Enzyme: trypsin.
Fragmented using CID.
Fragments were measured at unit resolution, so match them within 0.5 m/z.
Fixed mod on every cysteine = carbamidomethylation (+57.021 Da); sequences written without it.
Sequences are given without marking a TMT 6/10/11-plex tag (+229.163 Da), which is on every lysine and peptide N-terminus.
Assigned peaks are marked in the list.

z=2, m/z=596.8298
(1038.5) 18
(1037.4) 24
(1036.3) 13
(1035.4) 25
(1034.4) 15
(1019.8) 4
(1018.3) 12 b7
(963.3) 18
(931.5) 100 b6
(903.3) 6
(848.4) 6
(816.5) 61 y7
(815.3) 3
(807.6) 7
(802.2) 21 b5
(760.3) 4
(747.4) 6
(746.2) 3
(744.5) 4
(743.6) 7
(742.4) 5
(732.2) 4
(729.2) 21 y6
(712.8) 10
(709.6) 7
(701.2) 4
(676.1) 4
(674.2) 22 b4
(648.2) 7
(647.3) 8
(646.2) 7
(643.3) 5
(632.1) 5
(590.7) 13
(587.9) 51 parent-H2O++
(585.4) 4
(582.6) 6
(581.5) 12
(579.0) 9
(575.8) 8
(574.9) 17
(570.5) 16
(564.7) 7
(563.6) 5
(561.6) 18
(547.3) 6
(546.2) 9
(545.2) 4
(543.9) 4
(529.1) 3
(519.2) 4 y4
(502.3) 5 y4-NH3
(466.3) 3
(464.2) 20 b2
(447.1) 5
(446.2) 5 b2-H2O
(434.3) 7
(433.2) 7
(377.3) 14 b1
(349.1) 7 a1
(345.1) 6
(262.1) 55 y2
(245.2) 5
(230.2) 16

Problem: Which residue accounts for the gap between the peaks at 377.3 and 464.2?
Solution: With a residue mass of 87.0, serine (S) matches the gap of 86.9.

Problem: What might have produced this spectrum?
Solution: FSPIQESR 99%